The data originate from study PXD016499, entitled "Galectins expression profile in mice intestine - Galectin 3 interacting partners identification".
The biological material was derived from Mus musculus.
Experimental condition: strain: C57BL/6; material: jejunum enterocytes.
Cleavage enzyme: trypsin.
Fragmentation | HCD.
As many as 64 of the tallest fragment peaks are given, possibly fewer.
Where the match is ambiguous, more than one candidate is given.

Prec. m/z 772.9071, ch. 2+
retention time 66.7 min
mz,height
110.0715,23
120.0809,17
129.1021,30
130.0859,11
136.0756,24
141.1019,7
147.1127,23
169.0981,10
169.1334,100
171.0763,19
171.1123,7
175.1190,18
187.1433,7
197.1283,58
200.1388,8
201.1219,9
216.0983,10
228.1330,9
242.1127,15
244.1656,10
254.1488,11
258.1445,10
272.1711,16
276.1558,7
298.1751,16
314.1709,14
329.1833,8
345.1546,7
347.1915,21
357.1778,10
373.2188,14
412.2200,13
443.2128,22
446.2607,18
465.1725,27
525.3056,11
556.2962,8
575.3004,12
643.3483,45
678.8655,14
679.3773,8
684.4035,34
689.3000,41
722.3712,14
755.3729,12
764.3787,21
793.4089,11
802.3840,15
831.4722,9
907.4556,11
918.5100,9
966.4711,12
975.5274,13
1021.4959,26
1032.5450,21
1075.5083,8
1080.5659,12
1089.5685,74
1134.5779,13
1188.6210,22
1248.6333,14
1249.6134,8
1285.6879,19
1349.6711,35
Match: STAPVGGGSFPTITPR
Match confidence: 99%
Modified residues: none
Elemental formula: C68H109N19O22
Calculated mass: 1543.7995 Da
Precursor error: +0.1 ppm
Matched intensity: 31%
Organism: Mus musculus
Measured neutral mass: 1543.800 Da
Assignments: 175.1190 -> y1 | 272.1711 -> y2 | 373.2188 -> y3 | 684.4035 -> y6 | 831.4722 -> y7 | 918.5100 -> y8 | 975.5274 -> y9 | 1032.5450 -> y10 | 1089.5685 -> y11 | 1285.6879 -> y13 | 643.3483 -> y13++ | 678.8655 -> y14++ | 357.1778 -> b4 | 171.0763 -> b2-H2O | 242.1127 -> b3-H2O | 329.1833 -> a4 | 254.1488 -> PVG internal | 120.0809 -> imm(F)